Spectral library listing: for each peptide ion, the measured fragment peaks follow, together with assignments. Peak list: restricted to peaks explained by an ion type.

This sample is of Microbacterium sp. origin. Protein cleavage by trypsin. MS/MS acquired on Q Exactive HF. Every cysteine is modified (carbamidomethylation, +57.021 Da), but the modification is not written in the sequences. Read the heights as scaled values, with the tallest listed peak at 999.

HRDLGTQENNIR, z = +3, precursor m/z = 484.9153
101.07/356 (imm Q)
110.07/414 (imm H)
175.12/518 (y1)
205.10/207 (b3++)
288.20/101 (y2)
290.15/232 (b5++)
331.67/253 (b6-H2O++)
340.68/69 (b6++)
378.19/68 (y6-H2O++)
402.24/76 (y3)
404.71/82 (b7++)
409.19/322 (b3)
516.29/733 (y4)
579.30/369 (b5)
627.32/95 (y5-H2O)
645.33/999 (y5)
662.34/385 (b6-H2O)
680.35/107 (b6)
756.36/539 (y6-NH3)
773.39/247 (y6)
Reliability: very strong, 99%

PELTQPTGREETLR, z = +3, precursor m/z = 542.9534
175.12/335 (y1)
197.13/31 (internal LT-H2O)
199.11/879 (a2)
215.14/83 (internal LT)
227.10/999 (b2)
230.11/79 (internal TQ)
243.13/35 (internal EL)
340.19/137 (b3)
389.25/88 (y3)
518.29/27 (y4)
529.78/221 (y9++)
585.30/25 (y10-NH3++)
593.81/111 (y10++)
644.34/434 (y11++)
691.87/25 (y12-H2O++)
692.38/27 (y12-H2O++ isotope)
700.88/823 (y12++)
756.40/99 (y13-H2O++)
756.89/25 (y13-NH3++)
765.40/643 (y13++)
843.43/33 (y7-NH3)
1041.54/218 (y9-NH3)
Reliability: very strong, 99%

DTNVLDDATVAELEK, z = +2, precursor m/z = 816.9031
147.11/46 (y1)
186.12/258 (internal NV-CO)
189.09/148 (a2)
199.07/274 (b2-H2O)
214.12/83 (internal NV)
217.08/244 (b2)
258.14/54 (y2-H2O)
303.13/58 (a3)
313.11/480 (b3-H2O)
331.12/746 (b3)
389.24/154 (y3)
402.20/298 (a4)
430.19/380 (b4)
518.28/136 (y4)
543.27/48 (b5)
589.32/304 (y5)
688.39/79 (y6)
789.43/180 (y7)
860.47/195 (y8)
975.49/198 (y9)
1090.53/718 (y10)
1203.61/999 (y11)
1302.67/74 (y12)
Reliability: very strong, 99%